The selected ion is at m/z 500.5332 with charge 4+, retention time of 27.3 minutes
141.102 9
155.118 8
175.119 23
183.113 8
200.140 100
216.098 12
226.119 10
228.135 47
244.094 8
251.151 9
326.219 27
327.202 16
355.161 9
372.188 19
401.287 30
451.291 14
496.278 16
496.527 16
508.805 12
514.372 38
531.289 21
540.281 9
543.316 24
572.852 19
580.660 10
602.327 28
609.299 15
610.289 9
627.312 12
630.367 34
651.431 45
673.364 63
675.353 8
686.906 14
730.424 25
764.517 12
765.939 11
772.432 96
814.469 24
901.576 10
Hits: {"KNEPASLDKDHIHILLR": "near certain, 99%"}
Formula: C88H147N27O26; Precursor mass error: +1.3 ppm; Cleavages seen: 13 of 16; Protein's organism: Photorhabdus laumondii; Order not fixed by the main ion series: K1-E3
Interpreted peaks: 175.119 y1+ | 216.098 int NE-CO | 226.119 b2-NH3+ | 244.094 int NE | 251.151 int HI | 326.219 y5++ | 355.161 b3-NH3+ | 372.188 b3+ | 401.287 y3+ | 451.291 y7++ | 496.278 parent-NH3++++ | 496.527 parent-NH3++++ M+1 | 508.805 y8++ | 514.372 y4+ | 540.281 b5+ | 543.316 y14+++ | 572.852 y9++ | 609.299 b6-H2O+ | 610.289 b6-NH3+ | 627.312 b6+ | 630.367 y10++ | 651.431 y5+ | 686.906 y11++ | 730.424 y12++ | 764.517 y6+ | 765.939 y13++ | 814.469 y14++ | 901.576 y7+

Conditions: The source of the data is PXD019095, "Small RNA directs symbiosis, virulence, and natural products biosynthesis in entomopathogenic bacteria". The sample was taken from Photorhabdus laumondii. Proteolysis: trypsin. Mass spectrometer used: Q Exactive.